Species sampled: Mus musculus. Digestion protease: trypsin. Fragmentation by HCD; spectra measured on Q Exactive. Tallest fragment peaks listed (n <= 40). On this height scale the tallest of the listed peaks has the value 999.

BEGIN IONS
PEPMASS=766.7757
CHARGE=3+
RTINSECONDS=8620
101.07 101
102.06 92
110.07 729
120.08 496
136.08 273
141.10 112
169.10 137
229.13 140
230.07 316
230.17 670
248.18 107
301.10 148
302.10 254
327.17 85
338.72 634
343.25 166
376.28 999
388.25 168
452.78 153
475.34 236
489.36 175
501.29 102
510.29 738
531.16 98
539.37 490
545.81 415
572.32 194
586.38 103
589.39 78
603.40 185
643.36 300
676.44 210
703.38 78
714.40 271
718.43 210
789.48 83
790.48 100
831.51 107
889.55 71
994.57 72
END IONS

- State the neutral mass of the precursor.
  Evaluating 3 × (m/z − 1.00728) gives 2297.305 Da.

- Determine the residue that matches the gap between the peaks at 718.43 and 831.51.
  Observed 113.08, residue mass 113.08, matched to leucine or isoleucine (L/I).

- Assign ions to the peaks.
  376.28  y1 +K[+229.1629]
475.34  y2 +V
603.40  y3 +Q
718.43  y4 +D
831.51  y5 +L
994.57  y6 +Y
343.25  b1 +[+229.1629]-L
539.37  b3 +PV
676.44  b4 +H
338.72  b4^2+
388.25  b5^2+ +V
452.78  b6^2+ +E
510.29  b7^2+ +D
545.81  b8^2+ +A
586.38  y3-NH3
501.29  b7-H2O^2+
101.07  imm(Q)
102.06  imm(E)
110.07  imm(H)
136.08  imm(Y)
230.17  intact tag

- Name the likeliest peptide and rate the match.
  [+229.1629]-LPVHVEDALTYLDQVK[+229.1629] [0.99]